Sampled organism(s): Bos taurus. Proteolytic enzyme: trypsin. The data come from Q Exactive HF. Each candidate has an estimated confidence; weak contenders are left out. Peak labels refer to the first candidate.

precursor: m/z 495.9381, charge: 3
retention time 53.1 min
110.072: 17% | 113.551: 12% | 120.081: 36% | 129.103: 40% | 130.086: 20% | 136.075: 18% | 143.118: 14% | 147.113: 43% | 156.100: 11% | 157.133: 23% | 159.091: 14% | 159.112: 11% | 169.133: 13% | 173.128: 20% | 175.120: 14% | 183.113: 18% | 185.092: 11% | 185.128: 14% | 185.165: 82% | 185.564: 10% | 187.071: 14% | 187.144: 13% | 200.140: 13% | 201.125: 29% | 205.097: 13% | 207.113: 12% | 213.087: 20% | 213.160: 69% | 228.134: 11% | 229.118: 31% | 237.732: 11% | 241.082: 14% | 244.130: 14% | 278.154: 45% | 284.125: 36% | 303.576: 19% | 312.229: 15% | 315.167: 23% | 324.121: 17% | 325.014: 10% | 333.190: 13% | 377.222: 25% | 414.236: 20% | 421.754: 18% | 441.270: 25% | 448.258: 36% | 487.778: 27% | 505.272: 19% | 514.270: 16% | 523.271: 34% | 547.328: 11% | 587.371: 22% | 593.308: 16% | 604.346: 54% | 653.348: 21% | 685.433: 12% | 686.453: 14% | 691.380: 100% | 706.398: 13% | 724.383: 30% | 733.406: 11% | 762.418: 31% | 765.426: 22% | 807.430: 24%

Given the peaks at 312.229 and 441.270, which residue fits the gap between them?
Taking the difference yields 129.041, in agreement with glutamate (E), residue mass 129.043.

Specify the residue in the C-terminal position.
Lysine [K].

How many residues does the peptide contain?
Residue count: 15.

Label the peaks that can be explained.
147.11 = y1 +K, 278.15 = y2 +M, 377.22 = y3 +V, 448.26 = y4 +A, 547.33 = y5 +V, 604.35 = y6 +G, 691.38 = y7 +S, 762.42 = y8 +A, 523.27 = y11++ +PDA, 213.16 = b2 +VL, 312.23 = b3 +V, 441.27 = b4 +E, 653.35 = b6 +PD, 724.38 = b7 +A, 129.10 = y1-H2O, 130.09 = y1-NH3, 514.27 = y11-H2O++, 185.17 = a2, 185.09 = int(PD-CO), 187.07 = int(DA), 201.13 = int(VE-CO), 213.09 = int(PD), 228.13 = int(GVA), 229.12 = int(VE), 244.13 = int(SGV), 284.13 = int(PDA), 315.17 = int(ASGV)

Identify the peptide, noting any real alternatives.
VLVEPDAASGVAVMK
Confidence: 99%

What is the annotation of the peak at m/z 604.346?
What appears at m/z 604.346 is y6, namely the last 6 residues (GVAVMK), charge 1+.